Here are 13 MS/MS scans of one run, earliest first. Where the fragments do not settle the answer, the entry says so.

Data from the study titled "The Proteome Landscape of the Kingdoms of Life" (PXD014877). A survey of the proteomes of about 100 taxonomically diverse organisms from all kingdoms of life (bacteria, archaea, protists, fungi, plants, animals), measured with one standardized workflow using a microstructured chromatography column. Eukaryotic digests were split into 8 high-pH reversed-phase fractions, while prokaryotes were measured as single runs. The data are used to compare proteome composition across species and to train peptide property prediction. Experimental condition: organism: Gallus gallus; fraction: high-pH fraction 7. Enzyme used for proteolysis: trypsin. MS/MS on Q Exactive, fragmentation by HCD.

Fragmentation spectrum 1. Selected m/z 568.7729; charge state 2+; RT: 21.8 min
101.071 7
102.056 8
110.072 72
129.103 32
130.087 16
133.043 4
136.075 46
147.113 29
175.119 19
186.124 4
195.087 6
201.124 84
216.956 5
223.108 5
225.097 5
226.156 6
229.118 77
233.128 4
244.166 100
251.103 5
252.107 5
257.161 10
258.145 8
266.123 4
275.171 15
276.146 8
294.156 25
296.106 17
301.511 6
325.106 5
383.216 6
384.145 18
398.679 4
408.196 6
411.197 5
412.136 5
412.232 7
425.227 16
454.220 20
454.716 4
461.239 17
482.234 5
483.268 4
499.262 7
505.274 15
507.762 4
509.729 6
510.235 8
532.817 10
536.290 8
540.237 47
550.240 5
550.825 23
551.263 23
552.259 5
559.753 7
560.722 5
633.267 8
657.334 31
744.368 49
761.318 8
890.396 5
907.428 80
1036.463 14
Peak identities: 201.124 (a2); 907.428 (y8); 229.118 (b2); 110.072 (imm. H); 744.368 (y7); 136.075 (imm. Y); 129.103 (y1-H2O); 657.334 (y6); 147.113 (y1); 454.220 (y8++); 130.087 (y1-NH3); 275.171 (y2); 1036.463 (y9); 257.161 (y2-H2O); 510.235 (y9-NH3++); 258.145 (y2-NH3); 102.056 (imm. E); 412.232 (y3); 101.071 (imm. Q); 559.753 (parent-NH3++); 509.729 (y9-H2O++); 223.108 (internal-YS-CO); 251.103 (internal-YS); 890.396 (y8-NH3); 483.268 (y4); 266.123 (internal-HQ)
Interpretation: VEYSSSAHQK with an M+1 precursor (prob. 0.99)
Formula: C48H74N14O18 | Theoretical neutral mass: 1134.5306 Da | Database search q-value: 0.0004 | Protein: Vacuolar protein sorting 13 homolog A (VPS13A, A0A8V0YYF0) | Taxon: Gallus gallus

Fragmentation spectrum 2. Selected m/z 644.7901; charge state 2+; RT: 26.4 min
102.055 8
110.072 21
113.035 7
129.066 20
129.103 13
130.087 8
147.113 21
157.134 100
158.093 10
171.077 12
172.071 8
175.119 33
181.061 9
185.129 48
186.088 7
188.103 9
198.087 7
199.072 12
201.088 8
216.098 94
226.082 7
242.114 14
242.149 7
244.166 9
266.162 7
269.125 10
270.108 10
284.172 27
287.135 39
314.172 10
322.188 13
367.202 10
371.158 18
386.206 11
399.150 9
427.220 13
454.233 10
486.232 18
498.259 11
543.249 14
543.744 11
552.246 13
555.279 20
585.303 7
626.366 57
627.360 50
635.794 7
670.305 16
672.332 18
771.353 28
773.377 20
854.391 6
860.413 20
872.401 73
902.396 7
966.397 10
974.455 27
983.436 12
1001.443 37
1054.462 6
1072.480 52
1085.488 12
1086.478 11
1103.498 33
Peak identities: 216.098 (b2); 872.401 (y8); 1072.480 (y10); 287.135 (b3); 1001.443 (y9); 771.353 (y7); 147.113 (y1); 555.279 (y5); 670.305 (y6); 129.103 (y1-H2O); 199.072 (b2-NH3); 983.436 (y9-H2O); 269.125 (b3-H2O); 454.233 (y4); 270.108 (b3-NH3); 367.202 (y3); 188.103 (a2); 399.150 (b4-NH3); 130.087 (y1-NH3); 102.055 (imm. E); 198.087 (b2-H2O); 1054.462 (y10-H2O); 854.391 (y8-H2O)
Interpretation: TNAETTDTSGYK with an M+1 precursor (prob. 0.99)
Formula: C52H82N14O24 | Theoretical neutral mass: 1286.5626 Da | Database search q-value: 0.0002 | Protein: Wings apart-like protein homolog (WAPL, A0A8V0Y6K3) | Taxon: Gallus gallus

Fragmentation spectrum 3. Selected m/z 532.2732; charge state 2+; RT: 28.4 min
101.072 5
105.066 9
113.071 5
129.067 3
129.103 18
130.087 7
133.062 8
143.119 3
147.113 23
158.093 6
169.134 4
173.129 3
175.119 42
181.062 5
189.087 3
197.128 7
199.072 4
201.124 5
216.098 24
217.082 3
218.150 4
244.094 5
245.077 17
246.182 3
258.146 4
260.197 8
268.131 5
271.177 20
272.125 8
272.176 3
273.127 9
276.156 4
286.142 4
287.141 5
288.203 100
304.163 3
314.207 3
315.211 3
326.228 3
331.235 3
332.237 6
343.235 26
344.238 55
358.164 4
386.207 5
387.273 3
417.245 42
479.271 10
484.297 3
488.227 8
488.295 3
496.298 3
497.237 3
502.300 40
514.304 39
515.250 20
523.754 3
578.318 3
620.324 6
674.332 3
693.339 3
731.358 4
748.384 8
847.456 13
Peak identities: 216.098 (b2); 147.113 (y1); 129.103 (y1-H2O); 847.456 (y8); 748.384 (y7); 130.087 (y1-NH3); 620.324 (y6); 101.072 (imm. Q); 199.072 (b2-NH3); 731.358 (y7-NH3); 246.182 (y2)
Interpretation: SQVQDTASVK with an M+1 precursor (prob. 0.70)

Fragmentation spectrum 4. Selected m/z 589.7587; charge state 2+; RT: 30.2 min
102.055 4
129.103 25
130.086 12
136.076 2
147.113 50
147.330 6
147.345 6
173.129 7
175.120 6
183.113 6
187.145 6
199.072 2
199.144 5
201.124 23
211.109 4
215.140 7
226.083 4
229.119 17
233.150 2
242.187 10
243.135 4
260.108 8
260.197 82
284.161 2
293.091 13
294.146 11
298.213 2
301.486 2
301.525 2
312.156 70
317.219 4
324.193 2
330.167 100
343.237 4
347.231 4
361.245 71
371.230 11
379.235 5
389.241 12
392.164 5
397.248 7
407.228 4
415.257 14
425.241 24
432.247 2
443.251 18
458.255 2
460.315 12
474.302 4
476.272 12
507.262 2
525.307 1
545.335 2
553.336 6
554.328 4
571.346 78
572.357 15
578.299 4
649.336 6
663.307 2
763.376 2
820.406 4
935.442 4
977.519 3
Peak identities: 260.197 (y2); 147.113 (y1); 129.103 (y1-H2O); 130.086 (y1-NH3); 242.187 (y2-H2O); 649.336 (y6); 578.299 (y5); 226.083 (b2-H2O); 102.055 (a1); 347.231 (y3); 820.406 (y8); 507.262 (y4); 763.376 (y7)
Interpretation: ENDGNAAC(cam)SLK (prob. 0.99)
Formula: C45H75N15O20S | Theoretical neutral mass: 1177.5034 Da | Precursor error: -0.4 ppm | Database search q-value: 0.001 | Protein: Marker of proliferation Ki-67 (MKI67, A0A8V0XI12) | Taxon: Gallus gallus

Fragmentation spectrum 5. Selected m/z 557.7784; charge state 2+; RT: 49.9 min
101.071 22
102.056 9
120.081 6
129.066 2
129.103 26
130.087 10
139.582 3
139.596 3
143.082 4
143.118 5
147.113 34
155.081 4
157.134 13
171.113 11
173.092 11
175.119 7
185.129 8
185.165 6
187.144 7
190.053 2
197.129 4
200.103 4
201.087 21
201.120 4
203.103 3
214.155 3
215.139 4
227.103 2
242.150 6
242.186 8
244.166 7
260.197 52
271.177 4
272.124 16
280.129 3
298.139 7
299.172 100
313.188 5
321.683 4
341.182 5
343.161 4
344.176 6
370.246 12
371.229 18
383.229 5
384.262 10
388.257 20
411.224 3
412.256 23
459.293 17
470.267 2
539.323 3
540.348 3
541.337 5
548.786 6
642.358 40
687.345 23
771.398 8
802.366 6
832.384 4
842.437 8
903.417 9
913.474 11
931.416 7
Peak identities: 642.358 (y6); 201.087 (b2); 272.124 (b3); 173.092 (a2); 913.474 (y9); 102.056 (imm. E); 771.398 (y7); 842.437 (y8); 175.119 (y1); 321.683 (y6++); 271.177 (y2-NH3); 343.161 (b4)
Interpretation: AEAAEPGEALR with an M+1 precursor (prob. 0.90)
Formula: C46H76N14O18 | Theoretical neutral mass: 1112.5462 Da | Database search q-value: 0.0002 | Protein: Carboxypeptidase D (CPD, A0A8V1AK78) | Taxon: Gallus gallus

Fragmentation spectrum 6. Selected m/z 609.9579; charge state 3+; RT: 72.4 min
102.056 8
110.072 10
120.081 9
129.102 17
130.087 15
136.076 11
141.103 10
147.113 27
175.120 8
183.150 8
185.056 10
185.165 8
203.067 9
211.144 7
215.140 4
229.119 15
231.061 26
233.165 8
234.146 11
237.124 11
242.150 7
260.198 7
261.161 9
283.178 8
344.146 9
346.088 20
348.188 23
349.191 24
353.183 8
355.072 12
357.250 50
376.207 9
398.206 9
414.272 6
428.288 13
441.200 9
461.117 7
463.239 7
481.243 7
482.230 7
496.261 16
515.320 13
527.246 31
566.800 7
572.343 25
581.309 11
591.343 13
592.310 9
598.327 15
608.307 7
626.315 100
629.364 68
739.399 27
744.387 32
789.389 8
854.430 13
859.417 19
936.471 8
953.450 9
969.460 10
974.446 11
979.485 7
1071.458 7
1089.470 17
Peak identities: 626.315 (b5); 629.364 (y7); 357.250 (y3); 744.387 (y8); 527.246 (b4); 147.113 (y1); 739.399 (b6); 231.061 (internal-DD); 572.343 (y6); 346.088 (internal-DDD); 859.417 (y9); 1089.470 (y11); 129.102 (y1-H2O); 130.087 (y1-NH3); 229.119 (internal-EV); 854.430 (b7); 428.288 (y4); 515.320 (y5); 974.446 (y10); 969.460 (b8); 203.067 (internal-DD-CO); 398.206 (b3); 441.200 (internal-PDEV); 344.146 (internal-DEV); 102.056 (imm. E); 283.178 (b2); 183.150 (internal-PL-CO); 461.117 (internal-DDDD); 1071.458 (y11-H2O); 608.307 (b5-H2O); 211.144 (internal-PL); 260.198 (y2)
Interpretation: (cam)-KPDEVLDDDDGGSAPLK (prob. 0.40); alternatively K(cam)PDEVLDDDDGGSAPLK (prob. 0.30)

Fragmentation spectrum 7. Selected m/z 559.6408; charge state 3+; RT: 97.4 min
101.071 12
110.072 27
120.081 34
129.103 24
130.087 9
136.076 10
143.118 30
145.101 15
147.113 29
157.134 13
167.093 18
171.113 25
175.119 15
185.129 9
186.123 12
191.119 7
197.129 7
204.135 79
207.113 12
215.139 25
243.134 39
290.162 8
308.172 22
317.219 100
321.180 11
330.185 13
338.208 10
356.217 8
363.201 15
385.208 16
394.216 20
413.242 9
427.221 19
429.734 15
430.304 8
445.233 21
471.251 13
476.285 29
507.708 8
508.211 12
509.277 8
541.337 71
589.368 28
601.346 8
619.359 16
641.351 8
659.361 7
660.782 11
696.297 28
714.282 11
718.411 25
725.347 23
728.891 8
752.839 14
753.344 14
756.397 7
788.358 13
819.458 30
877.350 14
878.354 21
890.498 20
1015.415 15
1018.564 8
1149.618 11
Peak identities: 819.458 (y7); 476.285 (y4); 589.368 (y5); 110.072 (imm. H); 718.411 (y6); 308.172 (b2); 445.233 (b3); 890.498 (y8); 394.216 (b6++); 427.221 (b3-H2O); 167.093 (a1); 385.208 (b6-H2O++); 363.201 (y3); 429.734 (b7++); 175.119 (y1); 330.185 (b5++); 471.251 (b8-H2O++); 101.071 (imm. Q); 321.180 (b5-H2O++); 338.208 (internal-EII-H2O); 641.351 (b5-H2O); 356.217 (internal-EII); 1018.564 (y9); 290.162 (b2-H2O); 659.361 (b5)
Interpretation: H(cam)IHITQATEIITSR (prob. 0.45); alternatively (cam)-HIHITQATEIITSR (prob. 0.25)

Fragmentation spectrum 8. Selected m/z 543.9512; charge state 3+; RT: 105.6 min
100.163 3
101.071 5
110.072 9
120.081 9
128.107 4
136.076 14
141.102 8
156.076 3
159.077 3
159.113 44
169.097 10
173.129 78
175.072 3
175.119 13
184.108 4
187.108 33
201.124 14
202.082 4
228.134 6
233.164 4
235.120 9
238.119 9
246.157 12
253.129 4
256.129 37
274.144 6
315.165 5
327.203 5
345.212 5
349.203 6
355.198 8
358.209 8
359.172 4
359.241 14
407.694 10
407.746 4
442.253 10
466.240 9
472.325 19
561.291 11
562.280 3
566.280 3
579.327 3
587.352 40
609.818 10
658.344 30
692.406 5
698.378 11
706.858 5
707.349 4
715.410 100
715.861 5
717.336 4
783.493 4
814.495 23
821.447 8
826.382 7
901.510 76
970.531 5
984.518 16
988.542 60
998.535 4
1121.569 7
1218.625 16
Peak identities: 173.129 (a2); 658.344 (y10++); 984.518 (y7); 1218.625 (y9); 136.076 (imm. Y); 201.124 (b2); 175.119 (y1); 561.291 (y8++); 609.818 (y9++); 110.072 (imm. H); 466.240 (y3); 821.447 (y6); 1121.569 (y8); 706.858 (y11-NH3++); 101.071 (imm. Q); 315.165 (b3); 692.406 (y5); 579.327 (y4)
Interpretation: SINPPHYELIYQR (prob. 0.99)
Formula: C75H112N20O21 | Theoretical neutral mass: 1628.8311 Da | Precursor error: +0.4 ppm | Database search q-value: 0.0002 | Protein: Transmembrane protein 209 (TMEM209, A0A8V0XSX8) | Taxon: Gallus gallus | Specificity: one end was not made by the enzyme

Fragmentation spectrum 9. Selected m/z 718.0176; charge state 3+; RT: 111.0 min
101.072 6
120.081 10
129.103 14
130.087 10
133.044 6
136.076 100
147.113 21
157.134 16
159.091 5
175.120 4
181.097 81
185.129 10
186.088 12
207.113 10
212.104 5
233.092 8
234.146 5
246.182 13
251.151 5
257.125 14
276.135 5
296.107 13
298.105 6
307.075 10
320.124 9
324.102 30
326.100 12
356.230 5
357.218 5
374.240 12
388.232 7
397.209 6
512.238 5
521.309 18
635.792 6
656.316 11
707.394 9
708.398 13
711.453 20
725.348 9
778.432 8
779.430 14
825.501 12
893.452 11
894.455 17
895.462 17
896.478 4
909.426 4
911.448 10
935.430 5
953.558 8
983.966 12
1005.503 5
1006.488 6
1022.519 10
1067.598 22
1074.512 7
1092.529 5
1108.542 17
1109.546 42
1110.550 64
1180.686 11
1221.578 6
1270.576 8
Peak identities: 136.076 (imm. Y); 147.113 (y1); 157.134 (a2); 129.103 (y1-H2O); 983.966 (y16++); 656.316 (y16+++); 120.081 (imm. F); 130.087 (y1-NH3); 185.129 (b2); 911.448 (y8); 725.348 (y6); 1074.512 (y9); 101.072 (imm. Q); 1221.578 (y10); 397.209 (y3); 935.430 (y15++); 512.238 (y4); 234.146 (y2)
Interpretation: LAPNDQYKFYSVNVDYSK with an M+1 precursor (prob. 0.99)
Formula: C99H143N23O31 | Theoretical neutral mass: 2150.0320 Da | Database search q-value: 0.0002 | Protein: Cytochrome c oxidase subunit NDUFA4 (NDUFA4, R4GGZ2) | Taxon: Gallus gallus

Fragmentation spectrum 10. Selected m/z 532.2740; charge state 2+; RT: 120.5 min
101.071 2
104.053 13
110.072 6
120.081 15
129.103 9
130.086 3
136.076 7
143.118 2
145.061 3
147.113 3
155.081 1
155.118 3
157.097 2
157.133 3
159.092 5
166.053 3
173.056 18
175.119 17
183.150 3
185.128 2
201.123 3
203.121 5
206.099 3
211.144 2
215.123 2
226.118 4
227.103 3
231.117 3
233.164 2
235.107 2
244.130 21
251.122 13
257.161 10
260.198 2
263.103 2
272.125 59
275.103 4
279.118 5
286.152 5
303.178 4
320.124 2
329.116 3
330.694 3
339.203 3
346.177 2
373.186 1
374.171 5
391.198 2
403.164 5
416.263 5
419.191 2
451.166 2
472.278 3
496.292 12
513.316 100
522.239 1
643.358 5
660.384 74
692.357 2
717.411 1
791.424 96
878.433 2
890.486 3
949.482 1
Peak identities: 513.316 (y4); 791.424 (y6); 660.384 (y5); 272.125 (b3); 244.130 (a3); 173.056 (b2); 175.119 (y1); 120.081 (imm. F); 251.122 (internal-MF-CO); 104.053 (imm. M); 496.292 (y4-NH3); 257.161 (y4++); 129.103 (internal-GV-CO); 279.118 (internal-MF); 286.152 (y2-NH3); 643.358 (y5-NH3); 203.121 (internal-VM-CO); 403.164 (b4); 416.263 (y3); 303.178 (y2); 339.203 (internal-PLQ); 231.117 (internal-VM); 145.061 (a2); 183.150 (internal-PL-CO); 890.486 (y7); 330.694 (y5++); 101.071 (imm. Q); 211.144 (internal-PL); 157.097 (internal-GV)
Interpretation: DGVMFPLQR with an M+1 precursor (prob. 0.99)
Formula: C47H75N13O13S | Theoretical neutral mass: 1061.5328 Da | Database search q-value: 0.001 | Protein: GTP-binding protein 8 (GTPBP8, A0A8V0XFJ3) | Taxon: Gallus gallus

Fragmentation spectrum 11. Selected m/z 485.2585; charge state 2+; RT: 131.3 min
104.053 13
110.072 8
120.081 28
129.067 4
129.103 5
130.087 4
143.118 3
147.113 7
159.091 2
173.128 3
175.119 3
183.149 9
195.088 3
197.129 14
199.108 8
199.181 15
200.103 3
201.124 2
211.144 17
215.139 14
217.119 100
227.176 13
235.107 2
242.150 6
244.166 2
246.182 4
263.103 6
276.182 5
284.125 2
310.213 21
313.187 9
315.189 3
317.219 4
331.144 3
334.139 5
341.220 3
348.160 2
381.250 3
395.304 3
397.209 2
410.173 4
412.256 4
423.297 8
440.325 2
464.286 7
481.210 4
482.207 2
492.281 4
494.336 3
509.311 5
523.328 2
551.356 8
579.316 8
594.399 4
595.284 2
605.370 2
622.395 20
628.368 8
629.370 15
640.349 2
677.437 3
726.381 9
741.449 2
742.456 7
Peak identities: 120.081 (imm. F); 215.139 (a2); 726.381 (y6); 579.316 (y5); 464.286 (y4); 147.113 (y1); 129.103 (y1-H2O); 317.219 (y3); 130.087 (y1-NH3); 246.182 (y2)
Interpretation: EIFDFAVK with an M+1 precursor (prob. 0.95)
Formula: C47H69N9O13 | Theoretical neutral mass: 967.5015 Da | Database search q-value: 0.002 | Protein: DNA-dependent protein kinase catalytic subunit (PRKDC, Q8QGX4) | Taxon: Gallus gallus

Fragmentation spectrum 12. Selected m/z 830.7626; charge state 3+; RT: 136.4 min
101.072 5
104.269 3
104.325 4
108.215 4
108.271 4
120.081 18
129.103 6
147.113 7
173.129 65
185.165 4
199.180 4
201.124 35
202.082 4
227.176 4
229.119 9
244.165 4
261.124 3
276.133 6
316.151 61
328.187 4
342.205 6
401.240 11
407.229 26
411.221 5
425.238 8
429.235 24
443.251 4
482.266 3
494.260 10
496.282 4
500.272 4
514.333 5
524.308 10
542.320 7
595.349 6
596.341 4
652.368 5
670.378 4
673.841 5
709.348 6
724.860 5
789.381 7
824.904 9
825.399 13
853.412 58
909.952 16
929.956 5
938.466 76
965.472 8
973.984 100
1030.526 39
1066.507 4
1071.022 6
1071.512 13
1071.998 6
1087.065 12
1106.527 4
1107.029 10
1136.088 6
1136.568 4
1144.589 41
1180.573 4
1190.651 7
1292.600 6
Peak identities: 973.984 (y19++); 938.466 (y18++); 173.129 (a2); 316.151 (b3); 853.412 (y16++); 1144.589 (y22++); 1030.526 (y20++); 201.124 (b2); 407.229 (y3); 429.235 (b4); 909.952 (y17++); 825.399 (y15++ 13C); 1087.065 (y21++); 401.240 (a4); 524.308 (b5-H2O); 494.260 (y4); 229.119 (internal-DL); 824.904 (y15++); 965.472 (y9); 542.320 (b5); 147.113 (y1); 789.381 (y14++); 1292.600 (y12); 709.348 (y6); 595.349 (b6-H2O); 342.205 (internal-DLL); 129.103 (y1-H2O); 101.072 (imm. Q); 411.221 (b4-H2O); 929.956 (y18-NH3++); 652.368 (b7-H2O); 724.860 (y13++); 670.378 (b7); 227.176 (internal-LL); 199.180 (internal-LL-CO); 328.187 (internal-VDL); 1066.507 (y10); 261.124 (internal-PY)
Interpretation: TVDLLAGLGAERPETANASQSPYK with an M+2 precursor (prob. 0.99)
Formula: C107H174N30O38 | Theoretical neutral mass: 2487.2605 Da | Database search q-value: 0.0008 | Protein: Trafficking protein particle complex subunit 10 (TRAPPC10, A0A8V0Y733) | Taxon: Gallus gallus

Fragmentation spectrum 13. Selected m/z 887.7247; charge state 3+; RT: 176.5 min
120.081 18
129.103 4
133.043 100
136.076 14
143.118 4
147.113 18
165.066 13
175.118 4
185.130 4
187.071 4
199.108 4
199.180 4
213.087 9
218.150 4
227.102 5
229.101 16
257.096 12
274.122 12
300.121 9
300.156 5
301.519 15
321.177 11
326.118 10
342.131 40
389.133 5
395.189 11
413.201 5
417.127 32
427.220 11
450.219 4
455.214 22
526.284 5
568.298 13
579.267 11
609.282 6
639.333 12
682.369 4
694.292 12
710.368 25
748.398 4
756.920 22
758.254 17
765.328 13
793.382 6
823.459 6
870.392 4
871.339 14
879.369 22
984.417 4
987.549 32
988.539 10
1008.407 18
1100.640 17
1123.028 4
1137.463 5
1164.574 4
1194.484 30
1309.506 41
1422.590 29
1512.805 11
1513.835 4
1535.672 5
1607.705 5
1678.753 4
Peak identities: 133.043 (imm. C(cam)); 1309.506 (y12); 342.131 (internal-PED); 417.127 (b3); 1194.484 (y11); 1422.590 (y13); 455.214 (internal-PEDI); 879.369 (y8); 1008.407 (y9); 147.113 (y1); 758.254 (b6); 229.101 (a2); 871.339 (b7); 765.328 (y7); 568.298 (internal-PEDIL); 639.333 (internal-PEDILA); 257.096 (b2); 694.292 (y6); 321.177 (y3); 579.267 (y5); 1137.463 (y10); 1535.672 (y14); 389.133 (a3); 450.219 (y4); 984.417 (b8); 1123.028 (y21++); 129.103 (y1-H2O)
Interpretation: C(pyrocam)IC(cam)PEDILAAILDGEENADEESSK (prob. 0.75)